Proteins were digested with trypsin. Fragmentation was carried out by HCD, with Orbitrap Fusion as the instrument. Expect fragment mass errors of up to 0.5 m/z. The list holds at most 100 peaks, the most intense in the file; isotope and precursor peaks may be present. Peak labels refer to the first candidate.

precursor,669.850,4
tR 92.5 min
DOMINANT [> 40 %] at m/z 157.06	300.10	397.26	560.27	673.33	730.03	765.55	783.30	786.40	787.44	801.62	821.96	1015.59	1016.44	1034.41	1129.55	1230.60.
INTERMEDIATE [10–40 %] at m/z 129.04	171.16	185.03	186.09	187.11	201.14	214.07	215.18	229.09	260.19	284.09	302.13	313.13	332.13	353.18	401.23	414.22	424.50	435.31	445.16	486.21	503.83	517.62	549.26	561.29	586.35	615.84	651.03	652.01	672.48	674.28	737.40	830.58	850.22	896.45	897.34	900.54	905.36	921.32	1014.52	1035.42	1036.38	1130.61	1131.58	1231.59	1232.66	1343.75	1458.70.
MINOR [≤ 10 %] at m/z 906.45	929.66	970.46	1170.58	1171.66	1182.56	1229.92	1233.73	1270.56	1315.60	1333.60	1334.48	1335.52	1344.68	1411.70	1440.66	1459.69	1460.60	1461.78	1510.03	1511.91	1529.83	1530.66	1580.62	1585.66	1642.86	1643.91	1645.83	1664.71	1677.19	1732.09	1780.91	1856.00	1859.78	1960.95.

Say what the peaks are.
- y_2 +LK, 260.19
- y_3 +H, 397.26
- y_4 +Y, 560.27
- y_5 +I, 673.33
- y_6 +L, 786.40
- y_8 +DI, 1014.52
- y_9 +D, 1129.55
- y_10 +T, 1230.60
- y_10^2, 615.84
- y_11 +L, 1343.75
- y_11^2, 672.48
- y_12 +D, 1458.70
- y_12^2, 730.03
- y_13 +A, 1529.83
- y_13^2, 765.55
- y_14 +L, 1642.86
- y_14^2, 821.96
- y_21^2, 1182.56
- b_2 +LA, 185.03
- b_3 +K, 313.13
- b_6 +ESG, 586.35
- b_9 +FDG, 905.36
- b_10 +E, 1034.41
- b_10^2, 517.62
- b_13 +LAD, 1333.60
- y_1-18, 129.04
- b_13-18, 1315.60
- a_4, 414.22
- a_2 or b_3^2, 157.06
- y_4+i, 561.29
- y_5+i, 674.28
- y_6+i, 787.44
- b_9+i, 906.45
- b_10+i, 1035.42
- y_9+i, 1130.61
- y_10+i, 1231.59
- b_13+i, 1334.48
- y_11+i, 1344.68
- y_12+i, 1459.69

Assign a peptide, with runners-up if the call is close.
LAKESGFDGELADLTDDILIYHLK
Confidence in the match: almost certain, 99%